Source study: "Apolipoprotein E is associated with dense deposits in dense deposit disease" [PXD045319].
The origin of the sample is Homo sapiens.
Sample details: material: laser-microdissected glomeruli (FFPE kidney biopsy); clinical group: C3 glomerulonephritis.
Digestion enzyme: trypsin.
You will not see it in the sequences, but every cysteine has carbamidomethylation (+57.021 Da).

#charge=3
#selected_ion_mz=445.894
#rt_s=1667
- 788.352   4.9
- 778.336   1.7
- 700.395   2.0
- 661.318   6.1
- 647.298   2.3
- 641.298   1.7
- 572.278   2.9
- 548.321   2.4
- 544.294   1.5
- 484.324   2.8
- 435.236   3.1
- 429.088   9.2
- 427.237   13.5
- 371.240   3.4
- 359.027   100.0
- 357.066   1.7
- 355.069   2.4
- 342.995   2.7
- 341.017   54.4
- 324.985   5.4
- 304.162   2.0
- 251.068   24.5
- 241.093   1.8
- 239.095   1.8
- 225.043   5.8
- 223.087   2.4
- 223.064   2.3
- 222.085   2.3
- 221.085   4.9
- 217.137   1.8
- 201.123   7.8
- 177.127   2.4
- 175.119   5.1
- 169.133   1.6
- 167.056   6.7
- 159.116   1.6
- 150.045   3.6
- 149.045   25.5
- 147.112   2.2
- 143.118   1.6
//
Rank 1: NRETASELLM[Oxidation]R
Match probability: 0.90
Monoisotopic mass: 1334.6612 Da
Intensity explained: 9%
Protein match: Spectrin beta chain, non-erythrocytic 1 (SPTBN1, Q01082)
Neutral mass: 1334.660 Da
Stretches of unproven order: N1-A5, S6-E7, L9-M10
Ions assigned: y1 (175.119), y3 (435.236), y4 (548.321), b5 (572.278), b7 (788.352), y3-CH4SO (371.240), y4-CH4SO (484.324), y6-CH4SO (700.395), b6-H2O (641.298)